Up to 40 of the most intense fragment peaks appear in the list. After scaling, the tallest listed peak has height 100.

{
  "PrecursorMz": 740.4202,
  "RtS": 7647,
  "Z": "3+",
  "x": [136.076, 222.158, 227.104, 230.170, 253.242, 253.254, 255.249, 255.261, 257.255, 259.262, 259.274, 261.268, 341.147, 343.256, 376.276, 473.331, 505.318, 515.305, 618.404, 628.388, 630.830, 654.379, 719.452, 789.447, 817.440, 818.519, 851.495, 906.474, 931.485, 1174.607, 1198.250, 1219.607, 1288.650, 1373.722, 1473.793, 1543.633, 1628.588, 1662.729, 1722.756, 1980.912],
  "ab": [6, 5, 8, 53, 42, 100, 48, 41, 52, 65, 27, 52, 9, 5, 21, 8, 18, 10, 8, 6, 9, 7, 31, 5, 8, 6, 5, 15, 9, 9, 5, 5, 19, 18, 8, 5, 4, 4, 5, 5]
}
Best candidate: (+229.16)-GIDRYNPENLVTLEK(+229.16)
Conf.: very high, 99%
Could also be: n/a
Modified residues: a TMT 6/10/11-plex tag on the N-terminus and a TMT 6/10/11-plex tag on K15; Molecular formula: C93[13C]8H165N23[15N]2O30; Calculated mass: 2218.2363 Da; Intensity explained: 27%; Bond coverage: 8 of 14; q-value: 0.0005; Observed mass: 2218.239 Da; Order not fixed by the main ion series: G1-D3, R4-E8
What each peak is: 230.170 whole tag, 719.452 y4, 376.276 y1, 1288.650 b9, 505.318 y2, 515.305 b3, 1174.607 b8, 931.485 b6-NH3, 817.440 b5-NH3, 618.404 y3, 654.379 b4-NH3, 818.519 y5, 136.076 imm. Y

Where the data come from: Species of origin: Mytilus galloprovincialis. The proteins had been digested by trypsin. Measurements were performed with LTQ Orbitrap Elite as the instrument.